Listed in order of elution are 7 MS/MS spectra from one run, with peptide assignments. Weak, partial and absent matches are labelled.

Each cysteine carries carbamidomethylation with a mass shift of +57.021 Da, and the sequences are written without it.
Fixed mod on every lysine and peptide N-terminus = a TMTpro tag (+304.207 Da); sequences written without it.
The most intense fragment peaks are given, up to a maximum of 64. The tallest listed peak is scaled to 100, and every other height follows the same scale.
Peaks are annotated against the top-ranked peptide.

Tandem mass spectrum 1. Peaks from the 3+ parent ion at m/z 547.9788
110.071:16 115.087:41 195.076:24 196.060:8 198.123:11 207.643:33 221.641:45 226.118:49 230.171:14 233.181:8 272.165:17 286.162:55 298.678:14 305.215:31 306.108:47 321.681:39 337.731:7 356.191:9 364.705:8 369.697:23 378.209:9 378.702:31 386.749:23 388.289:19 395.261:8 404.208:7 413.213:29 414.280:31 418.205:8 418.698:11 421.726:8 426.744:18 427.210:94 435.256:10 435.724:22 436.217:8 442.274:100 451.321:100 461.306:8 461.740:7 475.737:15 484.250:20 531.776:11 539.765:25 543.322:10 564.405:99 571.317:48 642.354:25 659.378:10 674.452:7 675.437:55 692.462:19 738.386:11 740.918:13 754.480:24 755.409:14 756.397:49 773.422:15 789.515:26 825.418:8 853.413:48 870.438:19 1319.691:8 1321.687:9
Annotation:
y1+ 451.321
y2+ 564.405
y3+ 692.462
y4+ 789.515
y4++ 395.261
b1+ 442.274
b1++ 221.641
b2+ 571.317
b2++ 286.162
b3+ 642.354
b3++ 321.681
b4+ 756.397
b4++ 378.702
b5+ 853.413
b5++ 427.210
b6++ 475.737
b7++ 539.765
y3-H2O+ 674.452
y3-NH3+ 675.437
y4-NH3++ 386.749
y5-NH3++ 435.256
b4-H2O+ 738.386
b4-H2O++ 369.697
b5-H2O++ 418.205
b5-NH3++ 418.698
a1+ 414.280
a2+ 543.322
a5+ 825.418
internal N(-17.03)P 195.076
internal PQ-CO 198.123
internal PQ 226.118
internal N(-17.03)PQL 436.217
imm. H 110.071
intact tag 305.215
Possible sequences:
1) HEANN(-17.03)PQLK - leaning

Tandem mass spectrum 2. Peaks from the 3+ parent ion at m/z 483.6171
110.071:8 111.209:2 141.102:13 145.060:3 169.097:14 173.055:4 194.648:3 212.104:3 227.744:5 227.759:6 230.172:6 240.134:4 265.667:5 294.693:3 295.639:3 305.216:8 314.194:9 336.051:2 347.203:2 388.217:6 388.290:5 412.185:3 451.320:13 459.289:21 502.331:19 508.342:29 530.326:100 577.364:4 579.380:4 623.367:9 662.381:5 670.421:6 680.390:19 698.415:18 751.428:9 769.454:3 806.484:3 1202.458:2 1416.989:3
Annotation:
y1+ 451.320
y2+ 508.342
y3+ 623.367
y4+ 680.390
y5+ 751.428
b2+ 459.289
b3+ 530.326
b5+ 698.415
b6+ 769.454
y4-H2O+ 662.381
a3+ 502.331
a5+ 670.421
internal AP-CO 141.102
internal GD-CO 145.060
internal AP 169.097
internal GD 173.055
internal APA 240.134
internal PAAGD 412.185
intact tag 305.216
Possible sequences:
1) PGAPAAGDGK - confident
Modifications: only the fixed ones
Elemental formula: C51[13C]14H107N13[15N]4O19
Share of listed intensity explained: 78%
Source protein: Heterogeneous nuclear ribonucleoprotein U (HNRNPU, Q00839)

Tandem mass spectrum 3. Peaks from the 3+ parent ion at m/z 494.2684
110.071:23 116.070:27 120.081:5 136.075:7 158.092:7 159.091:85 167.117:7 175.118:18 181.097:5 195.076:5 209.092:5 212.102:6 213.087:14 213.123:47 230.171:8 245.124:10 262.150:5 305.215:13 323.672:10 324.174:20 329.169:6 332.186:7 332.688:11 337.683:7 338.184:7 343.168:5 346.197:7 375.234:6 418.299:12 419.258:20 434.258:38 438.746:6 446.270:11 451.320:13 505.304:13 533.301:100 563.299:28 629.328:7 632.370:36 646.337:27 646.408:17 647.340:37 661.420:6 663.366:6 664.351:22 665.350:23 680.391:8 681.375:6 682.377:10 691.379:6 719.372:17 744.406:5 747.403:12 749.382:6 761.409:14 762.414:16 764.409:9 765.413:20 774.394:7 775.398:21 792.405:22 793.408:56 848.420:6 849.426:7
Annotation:
y1+ 175.118
y2+ 262.150
y3+ 375.234
y4+ 446.270
y6+ 632.370
y7+ 761.409
b1+ 419.258
b2+ 533.301
b3+ 719.372
b4+ 848.420
y1-NH3+ 158.092
y2-NH3+ 245.124
a2+ 505.304
a3+ 691.379
imm. W 159.091
intact tag 305.215
y7+ isotope 762.414
b4+ isotope 849.426
Possible sequences:
1) NNWEVSALSR selected as M+1 - confident
Modifications: only the fixed ones
Elemental formula: C58[13C]7H103N17[15N]2O20
Share of listed intensity explained: 37%
Source protein: DNA-dependent protein kinase catalytic subunit (PRKDC, P78527)

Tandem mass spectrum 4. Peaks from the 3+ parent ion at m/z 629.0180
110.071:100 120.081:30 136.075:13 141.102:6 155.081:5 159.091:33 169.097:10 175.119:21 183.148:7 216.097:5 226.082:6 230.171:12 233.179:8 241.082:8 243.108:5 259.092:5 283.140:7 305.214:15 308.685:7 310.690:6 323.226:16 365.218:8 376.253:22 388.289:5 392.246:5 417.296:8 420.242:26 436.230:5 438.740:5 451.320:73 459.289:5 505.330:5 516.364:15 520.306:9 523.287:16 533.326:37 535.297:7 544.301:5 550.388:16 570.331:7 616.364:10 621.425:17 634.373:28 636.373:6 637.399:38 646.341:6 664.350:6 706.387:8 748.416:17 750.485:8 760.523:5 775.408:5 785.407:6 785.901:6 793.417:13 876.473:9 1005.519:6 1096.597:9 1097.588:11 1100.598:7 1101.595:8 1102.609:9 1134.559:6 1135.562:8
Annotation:
y1+ 451.320
y2+ 637.399
y3+ 750.485
b1+ 420.242
b2+ 533.326
b3+ 634.373
b4+ 748.416
b5+ 876.473
b6+ 1005.519
b7+ 1134.559
y2-NH3++ 310.690
b3-H2O+ 616.364
a1+ 392.246
a2+ 505.330
imm. W 159.091
intact tag 305.214
b7+ isotope 1135.562
Possible sequences:
1) DITNQEELWK selected as M+1 - tentative
2) DITNQEEIWK selected as M+1 - tentative
Mass alone cannot separate the I and L versions.

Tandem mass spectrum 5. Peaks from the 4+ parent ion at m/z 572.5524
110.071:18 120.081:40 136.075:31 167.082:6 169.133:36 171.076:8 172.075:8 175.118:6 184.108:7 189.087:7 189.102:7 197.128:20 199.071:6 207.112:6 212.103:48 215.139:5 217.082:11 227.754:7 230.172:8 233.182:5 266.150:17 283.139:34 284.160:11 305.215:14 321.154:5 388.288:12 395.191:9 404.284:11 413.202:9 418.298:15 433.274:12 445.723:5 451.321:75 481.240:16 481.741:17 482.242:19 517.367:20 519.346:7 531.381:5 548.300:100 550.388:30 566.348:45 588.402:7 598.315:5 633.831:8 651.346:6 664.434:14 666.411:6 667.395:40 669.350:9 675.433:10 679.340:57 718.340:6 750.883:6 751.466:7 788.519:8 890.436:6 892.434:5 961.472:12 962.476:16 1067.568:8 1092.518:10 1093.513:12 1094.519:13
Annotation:
y1+ 451.321
y2+ 566.348
y3+ 667.395
b1+ 433.274
b2+ 548.300
b3+ 679.340
b5+ 890.436
b6+ 961.472
b7+ 1092.518
a3+ 651.346
internal PVS-H2O 266.150
internal PNA 283.139
internal PVS 284.160
internal PVSE 413.202
intact tag 305.215
b6+ isotope 962.476
b7+ isotope 1093.513
b7+ 2nd isotope 1094.519
Possible sequences:
1) QDMPNAMPVSELTDK selected as M+3 - confident
Modifications: only the fixed ones
Elemental formula: C85[13C]14H164N20[15N]4O32S2
Share of listed intensity explained: 47%
Source protein: ADP-ribosylation factor 5 (ARF5, P84085)

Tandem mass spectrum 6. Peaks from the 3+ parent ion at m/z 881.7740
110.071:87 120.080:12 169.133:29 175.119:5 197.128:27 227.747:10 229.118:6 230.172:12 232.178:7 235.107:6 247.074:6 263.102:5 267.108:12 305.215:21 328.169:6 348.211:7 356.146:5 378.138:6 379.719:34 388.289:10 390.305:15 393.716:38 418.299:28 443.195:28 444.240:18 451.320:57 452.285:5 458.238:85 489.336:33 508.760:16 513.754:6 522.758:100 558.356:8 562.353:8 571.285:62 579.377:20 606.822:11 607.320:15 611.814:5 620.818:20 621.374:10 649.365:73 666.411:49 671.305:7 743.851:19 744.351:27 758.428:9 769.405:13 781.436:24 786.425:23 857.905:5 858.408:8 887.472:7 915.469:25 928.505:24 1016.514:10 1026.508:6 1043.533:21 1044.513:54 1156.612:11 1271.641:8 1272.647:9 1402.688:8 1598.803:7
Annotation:
y1+ 451.320
y2+ 579.377
y3+ 666.411
y4+ 781.436
y5+ 928.505
y6+ 1043.533
y7+ 1156.612
y8+ 1271.641
y9+ 1402.688
y11+ 1598.803
b1+ 418.299
b2+ 489.336
b3+ 649.365
b4+ 786.425
b4++ 393.716
b5+ 915.469
b5++ 458.238
b6+ 1044.513
b6++ 522.758
b7++ 571.285
b8++ 620.818
b10++ 743.851
b12++ 857.905
y2-NH3+ 562.353
b6-H2O+ 1026.508
b6-H2O++ 513.754
b8-H2O++ 611.814
a1+ 390.305
a3+ 621.374
a4+ 758.428
a5+ 887.472
a6+ 1016.514
internal PV-CO 169.133
internal PV 197.128
internal DL 229.118
internal DF-CO 235.107
internal MD 247.074
internal DF 263.102
internal HE 267.108
internal PVM 328.169
internal EEP 356.146
internal PVMD 443.195
internal PVMDLD 671.305
imm. H 110.071
imm. F 120.080
intact tag 305.215
b10++ isotope 744.351
b12++ isotope 858.408
y8+ isotope 1272.647
Possible sequences:
1) IACHEEPVMDLDFDSQK selected as M+1 - confident
Modifications: only the fixed ones
Elemental formula: C102[13C]14H182N24[15N]4O37S2
Share of listed intensity explained: 87%
Source protein: Guanine nucleotide-binding protein subunit beta-like protein 1 (GNB1L, Q9BYB4)

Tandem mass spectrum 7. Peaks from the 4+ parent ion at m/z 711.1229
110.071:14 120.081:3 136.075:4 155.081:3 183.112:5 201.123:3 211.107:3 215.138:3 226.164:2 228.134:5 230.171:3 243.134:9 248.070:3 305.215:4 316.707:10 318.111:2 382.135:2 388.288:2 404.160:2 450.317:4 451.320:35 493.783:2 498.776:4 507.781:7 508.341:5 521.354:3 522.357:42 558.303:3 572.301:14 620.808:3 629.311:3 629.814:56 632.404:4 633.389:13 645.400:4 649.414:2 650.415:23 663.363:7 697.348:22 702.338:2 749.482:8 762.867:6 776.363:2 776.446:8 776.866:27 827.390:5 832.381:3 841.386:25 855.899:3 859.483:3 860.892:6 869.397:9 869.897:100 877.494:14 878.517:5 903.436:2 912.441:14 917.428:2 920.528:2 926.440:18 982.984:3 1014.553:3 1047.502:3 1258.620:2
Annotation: -
Possible sequences: unknown

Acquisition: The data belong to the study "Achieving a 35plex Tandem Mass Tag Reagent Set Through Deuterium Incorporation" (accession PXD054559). The sample derives from Homo sapiens. Experimental condition: material: cells. Protease: trypsin. Peptides were fragmented with HCD.